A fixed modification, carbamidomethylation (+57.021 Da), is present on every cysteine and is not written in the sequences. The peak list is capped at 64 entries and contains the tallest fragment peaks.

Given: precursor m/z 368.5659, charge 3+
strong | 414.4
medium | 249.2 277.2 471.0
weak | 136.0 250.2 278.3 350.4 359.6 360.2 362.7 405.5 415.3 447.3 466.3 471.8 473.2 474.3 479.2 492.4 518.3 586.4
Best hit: YLGAILTKPK (confidence 99%)
PTMs: none; Chemical formula: C53H90N12O13; Calculated mass: 1102.6750 Da; Intensity explained: 83%; Residues whose order the peaks leave open: G3-A4, T7-K10
Fragment ions: a2 = 249.2 | b2 = 277.2 | y6^2 = 350.4 | y8^2 = 414.4 | y9^2 = 471.0 | y4 = 473.2 | y4 M+1 = 474.3 | b5 = 518.3 | y5 = 586.4

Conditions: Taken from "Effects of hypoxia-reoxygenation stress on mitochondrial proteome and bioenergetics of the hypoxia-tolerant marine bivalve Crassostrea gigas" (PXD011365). The biological material was derived from Magallana gigas. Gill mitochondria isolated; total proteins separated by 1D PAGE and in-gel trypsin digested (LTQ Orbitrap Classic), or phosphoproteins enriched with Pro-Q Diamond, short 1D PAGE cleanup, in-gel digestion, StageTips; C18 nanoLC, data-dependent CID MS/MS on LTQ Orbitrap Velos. Sample conditions: material: gill mitochondria; extract: phosphoprotein-enriched mitochondrial proteins. The digestion used trypsin. Fragments were measured at unit resolution, so match them within 0.5 m/z.